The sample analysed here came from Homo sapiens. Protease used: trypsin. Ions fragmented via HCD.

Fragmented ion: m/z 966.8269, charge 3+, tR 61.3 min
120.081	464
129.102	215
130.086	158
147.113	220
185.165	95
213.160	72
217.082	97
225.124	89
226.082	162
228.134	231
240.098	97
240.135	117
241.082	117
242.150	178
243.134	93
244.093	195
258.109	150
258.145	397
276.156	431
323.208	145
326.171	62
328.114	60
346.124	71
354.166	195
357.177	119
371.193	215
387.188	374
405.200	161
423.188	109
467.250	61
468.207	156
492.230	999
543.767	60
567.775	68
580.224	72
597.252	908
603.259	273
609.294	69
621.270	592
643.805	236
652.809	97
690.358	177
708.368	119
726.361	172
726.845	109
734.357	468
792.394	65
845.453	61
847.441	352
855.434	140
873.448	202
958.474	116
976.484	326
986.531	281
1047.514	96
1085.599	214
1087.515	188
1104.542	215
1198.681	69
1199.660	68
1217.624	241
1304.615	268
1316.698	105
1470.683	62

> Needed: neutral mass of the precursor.
2897.459 Da, obtained as 3 × (m/z − 1.00728).

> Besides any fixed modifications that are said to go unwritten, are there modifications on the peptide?
Yes. Modification entry: cyclisation to pyroglutamate on the N-terminus.

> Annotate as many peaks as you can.
y1 (147.113); y2 (276.156); y3 (405.200); y4 (492.230); y5 (621.270); y6 (734.357); y7 (847.441); y8 (976.484); y9 (1104.542); y10 (1217.624); y11 (1316.698); b2 (241.082); b3 (354.166); b4 (468.207); b5 (597.252); b9 (1047.514); b10²⁺ (567.775); y1-H2O (129.102); y1-NH3 (130.086); y2-H2O (258.145); y3-H2O (387.188); y5-H2O (603.259); y8-H2O (958.474); y9-NH3 (1087.515); y9-H2O²⁺ (543.767); b5-NH3 (580.224); b11-H2O²⁺ (609.294); b12-H2O (1304.615); b12-H2O²⁺ (652.809); a3 (326.171); internal-LV-CO (185.165); internal-LV (213.160); internal-ES (217.082); internal-EL-H2O (225.124); internal-NE-H2O (226.082); internal-LN (228.134); internal-QE-H2O (240.098); internal-LQ (242.150); internal-EL (243.134); internal-NE (244.093); internal-QE (258.109); internal-PPK (323.208); internal-ESE-H2O (328.114); internal-ESE (346.124); internal-ELN (357.177); internal-LQE (371.193); internal-STSF (423.188); F immonium (120.081)

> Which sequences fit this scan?
1. (pyro)-QELNEPPKQSTSFLVLQEILESEEK: 99%

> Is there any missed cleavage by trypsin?
Number missed: 1, directly after K8.

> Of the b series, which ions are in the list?
b2, b3, b4, b5, b9 and b10.

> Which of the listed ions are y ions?
y1, y2, y3, y4, y5, y6, y7, y8, y9, y10 and y11.